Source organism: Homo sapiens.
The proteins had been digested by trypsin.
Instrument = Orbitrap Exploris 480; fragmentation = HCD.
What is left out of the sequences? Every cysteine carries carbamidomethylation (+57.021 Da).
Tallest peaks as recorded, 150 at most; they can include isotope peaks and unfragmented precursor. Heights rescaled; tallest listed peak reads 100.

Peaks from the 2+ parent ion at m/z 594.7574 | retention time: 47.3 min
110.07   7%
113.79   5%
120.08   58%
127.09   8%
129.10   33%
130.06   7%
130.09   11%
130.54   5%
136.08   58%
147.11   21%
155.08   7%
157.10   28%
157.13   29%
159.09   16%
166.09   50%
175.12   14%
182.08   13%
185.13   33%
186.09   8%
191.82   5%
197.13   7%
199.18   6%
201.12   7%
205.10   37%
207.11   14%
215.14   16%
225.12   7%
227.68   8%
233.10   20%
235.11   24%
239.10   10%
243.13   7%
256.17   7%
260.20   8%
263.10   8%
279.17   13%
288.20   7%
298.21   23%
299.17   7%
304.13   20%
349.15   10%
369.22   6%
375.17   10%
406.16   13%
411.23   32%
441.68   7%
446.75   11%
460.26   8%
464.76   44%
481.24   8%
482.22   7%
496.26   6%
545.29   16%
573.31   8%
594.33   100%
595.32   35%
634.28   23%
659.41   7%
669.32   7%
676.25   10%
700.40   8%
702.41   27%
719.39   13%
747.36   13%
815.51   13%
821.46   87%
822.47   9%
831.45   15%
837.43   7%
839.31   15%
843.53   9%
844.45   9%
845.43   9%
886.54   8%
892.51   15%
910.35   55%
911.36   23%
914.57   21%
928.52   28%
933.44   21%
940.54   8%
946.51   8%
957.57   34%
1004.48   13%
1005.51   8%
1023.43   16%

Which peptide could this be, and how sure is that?
AYGSHCYALF (confidence 98%)

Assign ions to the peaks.
imm(H) = 110.07, imm(F) = 120.08, imm(Y) = 136.08, y(1) = 166.09, a(2) = 207.11, b(2) = 235.11, y(2) = 279.17, b(6) = 676.25, b(7) = 839.31, b(8) = 910.35, b(9) = 1023.43

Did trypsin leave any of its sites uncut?
It has none.